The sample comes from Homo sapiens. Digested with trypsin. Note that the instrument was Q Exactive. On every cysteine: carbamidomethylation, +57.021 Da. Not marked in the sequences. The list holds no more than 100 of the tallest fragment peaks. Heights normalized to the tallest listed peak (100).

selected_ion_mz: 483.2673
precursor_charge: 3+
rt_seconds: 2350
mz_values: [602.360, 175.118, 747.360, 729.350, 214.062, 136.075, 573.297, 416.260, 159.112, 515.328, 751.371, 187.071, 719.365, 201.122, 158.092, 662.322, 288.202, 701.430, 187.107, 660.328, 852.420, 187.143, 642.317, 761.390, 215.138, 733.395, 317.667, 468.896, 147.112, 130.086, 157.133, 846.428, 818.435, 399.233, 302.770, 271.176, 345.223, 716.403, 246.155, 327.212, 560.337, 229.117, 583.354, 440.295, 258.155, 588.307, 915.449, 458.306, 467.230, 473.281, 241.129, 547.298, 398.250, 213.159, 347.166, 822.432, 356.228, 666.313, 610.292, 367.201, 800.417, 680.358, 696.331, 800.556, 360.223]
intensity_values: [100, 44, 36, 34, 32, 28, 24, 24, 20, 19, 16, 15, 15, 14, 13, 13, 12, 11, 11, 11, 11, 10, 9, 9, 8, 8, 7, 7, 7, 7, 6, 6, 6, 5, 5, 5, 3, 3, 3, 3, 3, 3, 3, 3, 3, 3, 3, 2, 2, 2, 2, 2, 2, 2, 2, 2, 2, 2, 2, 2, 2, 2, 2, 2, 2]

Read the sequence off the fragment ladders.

Charge 3+ and m/z 483.2673 put the neutral mass of the precursor at 1446.780 Da.

y ladder, starting at 19.018 for water plus a proton, read from the C-terminus:
y1 175.118: +156.100 = R
y2 288.202: +113.084 = L/I
y3 416.260: +128.058 = Q
y4 515.328: +99.068 = V
y5 602.360: +87.032 = S
y6 701.430: +99.070 = V
Step from the last y ion to MH+: 746.36 = residues not identified by this step

With a proton (1.007) as the starting point, the b ladder from the N-terminus reads:
b2 258.155: +257.148 = a gap, perhaps E + K, or R + T
b? 573.297: +315.142 = residues not identified by this step
b? 660.328: +87.031 = S
b? 747.360: +87.032 = S
b? 846.428: +99.068 = V

Combined: (257.148 Da)(315.142 Da)SSVSVQLR. These steps give only the mass of each gap. Mass does not tell L from I, so L stands for either.

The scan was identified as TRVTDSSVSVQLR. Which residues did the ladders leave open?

257.148 Da is TR, whose residues add up to 257.149.
315.142 Da is VTD, whose residues add up to 315.143.
Peptide mass: 1446.779 Da (calculated).

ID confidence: 99%
Peak labels:
602.360 → y5
175.118 → y1
747.360 → b7
729.350 → b7-H2O
573.297 → b5
416.260 → y3
159.112 → int SV-CO
515.328 → y4
719.365 → a7
201.122 → int VT
158.092 → y1-NH3
288.202 → y2
701.430 → y6
187.107 → int SV
660.328 → b6
642.317 → b6-H2O
846.428 → b8
818.435 → a8
399.233 → y3-NH3
271.176 → y2-NH3
258.155 → b2
915.449 → b9-H2O
467.230 → b9++
241.129 → b2-NH3
398.250 → y3-H2O